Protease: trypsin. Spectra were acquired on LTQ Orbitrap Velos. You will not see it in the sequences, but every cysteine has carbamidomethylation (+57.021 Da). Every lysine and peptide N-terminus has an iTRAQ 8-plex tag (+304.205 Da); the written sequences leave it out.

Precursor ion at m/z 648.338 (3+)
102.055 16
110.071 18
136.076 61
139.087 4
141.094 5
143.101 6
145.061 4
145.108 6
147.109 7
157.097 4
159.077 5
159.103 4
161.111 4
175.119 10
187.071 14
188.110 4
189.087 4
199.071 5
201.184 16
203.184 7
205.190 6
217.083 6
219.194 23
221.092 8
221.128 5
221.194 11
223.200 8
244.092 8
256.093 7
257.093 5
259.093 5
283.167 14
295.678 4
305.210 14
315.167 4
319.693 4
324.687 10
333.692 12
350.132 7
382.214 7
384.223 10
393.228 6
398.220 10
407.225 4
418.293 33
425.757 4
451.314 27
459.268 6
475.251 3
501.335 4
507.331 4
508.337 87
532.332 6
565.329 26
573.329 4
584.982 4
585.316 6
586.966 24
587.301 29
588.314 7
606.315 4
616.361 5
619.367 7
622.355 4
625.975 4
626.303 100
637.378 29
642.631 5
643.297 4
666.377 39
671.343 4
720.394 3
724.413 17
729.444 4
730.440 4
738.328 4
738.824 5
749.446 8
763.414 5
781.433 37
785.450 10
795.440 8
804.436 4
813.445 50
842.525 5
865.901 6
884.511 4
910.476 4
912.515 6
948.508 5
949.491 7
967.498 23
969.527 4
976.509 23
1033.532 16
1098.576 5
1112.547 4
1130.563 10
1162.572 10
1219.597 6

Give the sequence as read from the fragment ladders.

Since the precursor at m/z 648.338 has charge 3+, its neutral mass is 1941.992 Da.

y series | from C-terminus | start H2O + H+ (19.018):
y1 451.314: +432.296 = K(+304.21)
y2 508.337: +57.023 = G
y3 637.378: +129.041 = E
y4 724.413: +87.035 = S
y5 781.433: +57.020 = G
y6 910.476: +129.043 = E
y7 967.498: +57.022 = G
y8 1130.563: +163.065 = Y
Last y ion to MH+: 812.44 = unidentified residues

Reading the b ions from the N-terminus, with a proton (1.007) as the start:
b1 418.293: +417.286 = L/I with the terminal +304.21
b2 565.329: +147.036 = M(+15.99)
b3 666.377: +101.048 = T
b4 813.445: +147.068 = F
b5 976.509: +163.064 = Y
b6 1033.532: +57.023 = G
b7 1162.572: +129.040 = E
b8 1219.597: +57.025 = G

Sequence matched: LM(+15.99)TFYGEGSEGK (theoretical mass 1941.997 Da). The masses do not tell L from I, so that choice is not read from the ladders.

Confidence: 99%
Identified fragments:
- y1, 451.314
- y2, 508.337
- y3, 637.378
- y4, 724.413
- y5, 781.433
- y6, 910.476
- y7, 967.498
- y8, 1130.563
- b1, 418.293
- b2, 565.329
- b3, 666.377
- b4, 813.445
- b5, 976.509
- b6, 1033.532
- b7, 1162.572
- b8, 1219.597
- y3-H2O, 619.367
- y5-H2O, 763.414
- y5-H2O++, 382.214
- y7-H2O, 949.491
- y7-H2O++, 475.251
- y8-H2O, 1112.547
- b2-CH4SO, 501.335
- b4-CH4SO, 749.446
- b4-H2O, 795.440
- b5-CH4SO, 912.515
- b6-CH4SO, 969.527
- b7-CH4SO, 1098.576
- a4, 785.450
- a5, 948.508
- GS internal, 145.061
- GE-CO internal, 159.077
- GE internal, 187.071
- SE-CO internal, 189.087
- SE-H2O internal, 199.071
- SE internal, 217.083
- YG internal, 221.092
- GEG internal, 244.092
- YGE internal, 350.132
- immonium E, 102.055
- immonium Y, 136.076
- whole tag, 305.210